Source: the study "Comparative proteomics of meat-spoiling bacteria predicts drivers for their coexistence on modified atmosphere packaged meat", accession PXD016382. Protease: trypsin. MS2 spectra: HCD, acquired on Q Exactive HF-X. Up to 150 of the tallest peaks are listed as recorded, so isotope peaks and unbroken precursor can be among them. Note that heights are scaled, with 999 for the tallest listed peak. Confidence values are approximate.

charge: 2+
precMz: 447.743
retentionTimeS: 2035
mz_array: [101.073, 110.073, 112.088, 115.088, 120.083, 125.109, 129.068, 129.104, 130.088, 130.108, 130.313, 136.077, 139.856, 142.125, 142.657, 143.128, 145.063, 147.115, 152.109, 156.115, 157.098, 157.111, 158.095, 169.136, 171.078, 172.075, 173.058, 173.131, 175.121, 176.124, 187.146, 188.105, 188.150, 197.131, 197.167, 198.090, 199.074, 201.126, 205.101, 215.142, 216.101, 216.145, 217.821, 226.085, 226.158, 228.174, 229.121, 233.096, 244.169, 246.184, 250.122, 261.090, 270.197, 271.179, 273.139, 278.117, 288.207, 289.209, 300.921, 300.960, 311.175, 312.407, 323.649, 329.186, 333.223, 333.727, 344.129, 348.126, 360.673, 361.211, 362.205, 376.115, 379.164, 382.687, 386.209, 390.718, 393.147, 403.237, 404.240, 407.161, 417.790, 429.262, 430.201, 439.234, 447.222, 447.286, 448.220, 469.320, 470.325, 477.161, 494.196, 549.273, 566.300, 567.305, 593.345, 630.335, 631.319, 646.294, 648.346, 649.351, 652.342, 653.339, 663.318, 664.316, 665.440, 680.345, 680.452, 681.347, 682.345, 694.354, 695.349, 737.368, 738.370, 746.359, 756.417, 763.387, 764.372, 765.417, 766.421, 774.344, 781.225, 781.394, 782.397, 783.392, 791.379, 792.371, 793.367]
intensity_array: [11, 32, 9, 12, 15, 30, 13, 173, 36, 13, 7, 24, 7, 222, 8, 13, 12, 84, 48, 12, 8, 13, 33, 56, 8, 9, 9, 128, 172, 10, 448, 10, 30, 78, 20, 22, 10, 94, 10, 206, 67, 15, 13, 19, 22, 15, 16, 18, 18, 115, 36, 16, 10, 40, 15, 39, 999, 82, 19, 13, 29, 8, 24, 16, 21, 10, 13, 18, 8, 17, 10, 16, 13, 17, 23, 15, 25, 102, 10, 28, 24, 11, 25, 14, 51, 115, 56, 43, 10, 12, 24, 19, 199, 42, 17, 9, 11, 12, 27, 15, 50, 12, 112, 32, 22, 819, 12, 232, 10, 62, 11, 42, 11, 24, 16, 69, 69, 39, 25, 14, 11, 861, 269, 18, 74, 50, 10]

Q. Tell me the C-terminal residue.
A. Arginine (R).

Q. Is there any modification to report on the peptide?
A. No modifications to list.

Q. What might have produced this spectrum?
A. ITNYDLR - 99%

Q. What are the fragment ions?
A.
imm. R-17: 112.088
imm. Y: 136.077
y1-18: 157.111
y1-17: 158.095
y1: 175.121
y1 M+1: 176.124
a2: 187.146
internal-TN-28: 188.105
a2 M+1: 188.150
b2-18: 197.131
internal-TN-18: 198.090
internal-DL-28: 201.126
b2: 215.142
internal-TN: 216.101
b2 M+1: 216.145
internal-DL: 229.121
internal-NY-28: 250.122
y2-18: 270.197
y2-17: 271.179
internal-NY: 278.117
y2: 288.207
y2 M+1: 289.209
b3-18: 311.175
b3: 329.186
internal-TNY: 379.164
y6-17^2: 382.687
y3-17: 386.209
internal-NYD: 393.147
y3: 403.237
y3 M+1: 404.240
precursor-17^2: 439.234
internal-TNYD: 494.196
y4-17: 549.273
y4: 566.300
y4 M+1: 567.305
y5-17: 663.318
y5-17 M+1: 664.316
y5: 680.345
y5 M+1: 681.347
y5 M+2: 682.345
y6-18: 763.387
y6-17: 764.372
y6: 781.394
y6 M+1: 782.397

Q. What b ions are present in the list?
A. b2 and b3.